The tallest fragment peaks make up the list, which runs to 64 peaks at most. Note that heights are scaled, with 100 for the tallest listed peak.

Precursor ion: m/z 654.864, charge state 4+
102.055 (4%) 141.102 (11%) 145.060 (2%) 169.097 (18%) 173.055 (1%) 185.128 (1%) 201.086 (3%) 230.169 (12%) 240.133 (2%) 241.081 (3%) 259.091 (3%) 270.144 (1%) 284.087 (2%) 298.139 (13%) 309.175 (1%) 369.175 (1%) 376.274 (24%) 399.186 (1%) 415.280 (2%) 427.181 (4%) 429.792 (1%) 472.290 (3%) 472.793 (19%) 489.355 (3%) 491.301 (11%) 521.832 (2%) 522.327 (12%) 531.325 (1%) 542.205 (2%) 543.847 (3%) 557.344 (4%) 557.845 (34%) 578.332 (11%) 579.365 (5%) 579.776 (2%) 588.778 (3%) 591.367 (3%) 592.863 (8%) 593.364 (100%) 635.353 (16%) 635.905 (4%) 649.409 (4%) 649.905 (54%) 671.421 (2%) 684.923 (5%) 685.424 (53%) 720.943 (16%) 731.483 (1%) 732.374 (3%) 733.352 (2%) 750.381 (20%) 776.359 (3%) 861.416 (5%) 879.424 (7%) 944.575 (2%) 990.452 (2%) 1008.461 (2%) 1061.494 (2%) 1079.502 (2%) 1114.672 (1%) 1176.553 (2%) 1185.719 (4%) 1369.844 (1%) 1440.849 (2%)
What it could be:
* [+229.1629]-K[+229.1629]LEDVAALAAPAEEN[+0.9840]GSDK[+229.1629] - almost certain, 99%
Elemental formula: C105[13C]12H193N24[15N]3O39 | Monoisotopic mass: 2615.4263 Da | Explained intensity: 89% | Cleavages seen: 16 of 18 | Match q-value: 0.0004 | Protein match: protein-serine/threonine phosphatase (PPM1G, A0A8V0Y864) | Position in protein: 512-530 | Organism: Gallus gallus
Explained peaks: 102.055 = imm E | 141.102 = AP-CO internal | 145.060 = GS internal | 169.097 = AP internal | 173.055 = N[+0.9840]G internal | 185.128 = AL internal | 201.086 = AE internal | 230.169 = tag ion | 240.133 = AAP internal | 241.081 = EE-H2O internal | 259.091 = EE internal | 298.139 = PAE internal | 309.175 = y4-H2O 2+ | 369.175 = APAE internal | 376.274 = y1 | 415.280 = b3 2+ | 427.181 = PAEE internal | 472.793 = b4 2+ | 491.301 = y2 | 522.327 = b5 2+ | 542.205 = PAEEN[+0.9840] internal | 557.845 = b6 2+ | 578.332 = y3 | 579.776 = y9-H2O 2+ | 588.778 = y9 2+ | 593.364 = b7 2+ | 635.353 = y4 | 649.905 = b8 2+ | 685.424 = b9 2+ | 720.943 = b10 2+ | 732.374 = y5-H2O | 733.352 = y5-NH3 | 750.381 = y5 | 861.416 = y6-H2O | 879.424 = y6 | 944.575 = b4 | 990.452 = y7-H2O | 1008.461 = y7 | 1061.494 = y8-H2O | 1079.502 = y8 | 1176.553 = y9 | 1185.719 = b7 | 1369.844 = b9

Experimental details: The analysed material came from Gallus gallus. Recorded for this sample: strain: specific-pathogen-free chicken; material: bursa of Fabricius; fraction: 5. Digest: trypsin. Spectra were acquired by HCD fragmentation; the instrument was Q Exactive Plus.